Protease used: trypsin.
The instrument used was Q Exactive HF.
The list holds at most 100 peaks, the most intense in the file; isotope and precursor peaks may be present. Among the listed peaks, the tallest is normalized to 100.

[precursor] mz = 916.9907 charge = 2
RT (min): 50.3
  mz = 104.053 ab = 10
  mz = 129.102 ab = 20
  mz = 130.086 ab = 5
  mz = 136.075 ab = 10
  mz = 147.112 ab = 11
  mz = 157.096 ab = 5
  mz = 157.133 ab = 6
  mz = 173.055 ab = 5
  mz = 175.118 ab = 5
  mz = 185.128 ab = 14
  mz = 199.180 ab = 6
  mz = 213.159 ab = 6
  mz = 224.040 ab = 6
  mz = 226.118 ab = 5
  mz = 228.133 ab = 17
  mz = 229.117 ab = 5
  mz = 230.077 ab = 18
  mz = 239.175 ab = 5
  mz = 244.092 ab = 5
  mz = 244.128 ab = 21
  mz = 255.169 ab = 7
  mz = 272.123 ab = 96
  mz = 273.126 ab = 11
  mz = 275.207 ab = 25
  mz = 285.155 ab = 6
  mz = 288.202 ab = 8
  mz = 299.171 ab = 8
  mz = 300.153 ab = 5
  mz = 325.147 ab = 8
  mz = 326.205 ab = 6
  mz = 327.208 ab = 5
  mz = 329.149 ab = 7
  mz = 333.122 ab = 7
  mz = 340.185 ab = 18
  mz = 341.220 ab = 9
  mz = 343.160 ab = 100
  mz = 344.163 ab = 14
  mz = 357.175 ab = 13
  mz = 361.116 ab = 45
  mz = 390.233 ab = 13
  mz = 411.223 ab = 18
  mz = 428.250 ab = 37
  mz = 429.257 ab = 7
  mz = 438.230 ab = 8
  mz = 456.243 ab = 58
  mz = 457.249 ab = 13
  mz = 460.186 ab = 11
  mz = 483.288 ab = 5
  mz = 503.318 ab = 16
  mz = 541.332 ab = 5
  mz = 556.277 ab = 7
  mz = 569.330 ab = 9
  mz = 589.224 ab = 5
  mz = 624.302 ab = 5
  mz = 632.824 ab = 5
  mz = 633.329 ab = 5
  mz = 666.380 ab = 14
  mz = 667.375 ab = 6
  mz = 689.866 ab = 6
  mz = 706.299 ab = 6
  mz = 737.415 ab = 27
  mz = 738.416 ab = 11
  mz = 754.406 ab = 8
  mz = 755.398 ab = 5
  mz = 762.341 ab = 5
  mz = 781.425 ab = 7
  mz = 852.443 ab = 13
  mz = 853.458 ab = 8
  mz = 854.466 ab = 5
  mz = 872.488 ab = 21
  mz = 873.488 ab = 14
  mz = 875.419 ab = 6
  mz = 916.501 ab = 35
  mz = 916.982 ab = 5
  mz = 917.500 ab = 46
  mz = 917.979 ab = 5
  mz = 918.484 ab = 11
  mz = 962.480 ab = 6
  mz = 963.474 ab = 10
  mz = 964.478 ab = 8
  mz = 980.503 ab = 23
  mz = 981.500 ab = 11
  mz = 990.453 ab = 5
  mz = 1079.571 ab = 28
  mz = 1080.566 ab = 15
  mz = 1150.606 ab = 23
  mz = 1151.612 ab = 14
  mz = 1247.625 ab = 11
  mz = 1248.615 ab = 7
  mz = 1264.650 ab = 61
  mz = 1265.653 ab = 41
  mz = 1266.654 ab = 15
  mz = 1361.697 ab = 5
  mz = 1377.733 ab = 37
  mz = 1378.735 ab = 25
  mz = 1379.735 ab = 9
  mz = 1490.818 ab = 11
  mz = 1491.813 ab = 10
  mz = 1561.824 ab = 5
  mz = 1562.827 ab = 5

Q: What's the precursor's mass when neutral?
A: Evaluating 2 × (m/z − 1.00728) gives 1831.967 Da.

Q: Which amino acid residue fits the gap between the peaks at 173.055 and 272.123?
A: Measured gap 99.068 versus residue mass 99.068: a match to valine (V).

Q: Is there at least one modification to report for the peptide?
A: Modifications to report: none.

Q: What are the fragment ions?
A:
y1 +K	147.112
y2 +K	275.207
y3 +D	390.233
y4 +L	503.318
y5 +Y	666.380
y6 +A	737.415
y7 +D	852.443
y8 +Q	980.503
y9 +V	1079.571
y10 +A	1150.606
y11 +N	1264.650
y11++	632.824
y12 +I	1377.733
y13 +L	1490.818
y14++ +A	781.425
b2 +DG	173.055
b3 +V	272.123
b4 +A	343.160
b5 +L	456.243
b6 +I	569.330
b8 +NA	754.406
y1-H2O	129.102
y1-NH3	130.086
y8-NH3	963.474
y11-NH3	1247.625
b4-H2O	325.147
b5-H2O	438.230
a3	244.128
a5	428.250
a6	541.332
p++	916.982
internal GV	157.096
internal AL-CO	157.133
internal AL	185.128
internal IN	228.133
internal LD	229.117
internal QD	244.092
internal NAV	285.155
internal INA	299.171
internal LIN	341.220
imm. Y	136.075
b3 iso1	273.126
b4 iso1	344.163
a5 iso1	429.257
b5 iso1	457.249
y11++ iso1	633.329
y6 iso1	738.416
y8-NH3 iso1	964.478
y8 iso1	981.500
y9 iso1	1080.566
y10 iso1	1151.612
y11 iso1	1265.653
y11 iso2	1266.654
y12 iso1	1378.735
y12 iso2	1379.735
y13 iso1	1491.813

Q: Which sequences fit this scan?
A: DGVALINAVQDAYLDKK - confident

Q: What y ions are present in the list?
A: y1, y2, y3, y4, y5, y6, y7, y8, y9, y10, y11, y12, y13 and y14.